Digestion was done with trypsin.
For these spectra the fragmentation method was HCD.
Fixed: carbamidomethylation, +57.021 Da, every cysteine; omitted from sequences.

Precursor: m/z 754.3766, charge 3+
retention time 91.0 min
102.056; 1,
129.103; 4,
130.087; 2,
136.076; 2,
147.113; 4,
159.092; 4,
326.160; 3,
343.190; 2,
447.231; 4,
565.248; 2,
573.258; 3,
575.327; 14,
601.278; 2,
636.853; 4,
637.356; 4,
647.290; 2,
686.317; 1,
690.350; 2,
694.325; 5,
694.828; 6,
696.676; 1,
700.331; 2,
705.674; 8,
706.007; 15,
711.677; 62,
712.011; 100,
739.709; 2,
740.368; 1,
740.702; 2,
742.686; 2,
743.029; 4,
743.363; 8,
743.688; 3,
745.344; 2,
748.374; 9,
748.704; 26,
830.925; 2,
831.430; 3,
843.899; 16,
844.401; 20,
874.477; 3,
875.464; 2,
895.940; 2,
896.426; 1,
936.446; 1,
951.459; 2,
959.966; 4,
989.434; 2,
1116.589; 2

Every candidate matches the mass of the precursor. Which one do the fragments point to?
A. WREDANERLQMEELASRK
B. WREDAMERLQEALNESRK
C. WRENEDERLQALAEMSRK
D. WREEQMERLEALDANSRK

WREEQMERLEALDANSRK, labeled D. Tally of matched b and y ions: 4 for A, 4 for B, 4 for C and 15 for D.

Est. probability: 0.99
Peak labels: {"y1": 147.11, "y5": 575.33, "y6": 690.35, "y8": 874.48, "y10": 1116.59, "y11^2": 636.85, "y14^2": 830.93, "y16^2": 959.97, "b2": 343.19, "b4": 601.28, "b7": 989.43, "b8^2": 573.26, "b10^2": 694.33, "b13^2": 843.90, "b15^2": 936.45, "y1-H2O": 129.10, "y1-NH3": 130.09, "y16-NH3^2": 951.46, "b2-NH3": 326.16, "precursor-H2O^3": 748.37, "precursor-NH3^3": 748.70, "immonium E": 102.06, "immonium W": 159.09, "y11^2 iso1": 637.36, "b10^2 iso1": 694.83, "y14^2 iso1": 831.43, "b13^2 iso1": 844.40}